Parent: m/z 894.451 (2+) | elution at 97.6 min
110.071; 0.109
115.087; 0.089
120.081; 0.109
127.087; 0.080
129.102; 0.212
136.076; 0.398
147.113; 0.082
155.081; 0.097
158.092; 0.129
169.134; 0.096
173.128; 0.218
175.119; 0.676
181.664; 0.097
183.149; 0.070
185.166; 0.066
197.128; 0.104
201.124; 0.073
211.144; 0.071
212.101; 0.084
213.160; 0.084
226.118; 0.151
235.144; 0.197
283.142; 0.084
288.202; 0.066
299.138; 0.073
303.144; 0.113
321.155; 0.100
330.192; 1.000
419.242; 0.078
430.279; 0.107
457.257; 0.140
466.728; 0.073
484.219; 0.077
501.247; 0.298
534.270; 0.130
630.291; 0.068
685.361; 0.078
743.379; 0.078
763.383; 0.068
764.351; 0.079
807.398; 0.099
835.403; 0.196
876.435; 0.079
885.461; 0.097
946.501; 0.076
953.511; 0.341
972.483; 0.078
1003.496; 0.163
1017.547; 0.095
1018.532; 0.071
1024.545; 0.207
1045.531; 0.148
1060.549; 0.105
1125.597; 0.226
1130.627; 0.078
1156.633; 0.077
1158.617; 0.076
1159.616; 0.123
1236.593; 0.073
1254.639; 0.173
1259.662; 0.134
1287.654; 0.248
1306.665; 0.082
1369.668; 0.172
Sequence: VYRDETAPLLEYYR (prob. 0.99)
Modifications: none
Calculated monoisotopic mass: 1786.8890 Da
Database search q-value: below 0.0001
Measured neutral mass: 1786.887 Da
Residues whose order the peaks leave open: V1-Y2
Identified fragments:
  136.076 imm. Y
  158.092 y1-17
  175.119 y1
  183.149 int(PL-28)
  211.144 int(PL)
  235.144 a2
  321.155 y2-17
  419.242 b3
  466.728 b8(2+)
  484.219 y3-17
  501.247 y3
  534.270 b4
  630.291 y4
  743.379 y5
  763.383 y12(2+)
  764.351 b6
  807.398 b13(2+)
  835.403 b7
  885.461 p-18(2+)
  953.511 y7
  1024.545 y8
  1045.531 b9
  1125.597 y9
  1130.627 a10
  1158.617 b10
  1254.639 y10
  1259.662 a11
  1287.654 b11
  1369.668 y11

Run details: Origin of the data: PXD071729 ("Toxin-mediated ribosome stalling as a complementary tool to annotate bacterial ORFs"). Organism(s): Mycobacterium tuberculosis H37Rv. Proteins were proteolysed with trypsin. MS instrument: Orbitrap Eclipse.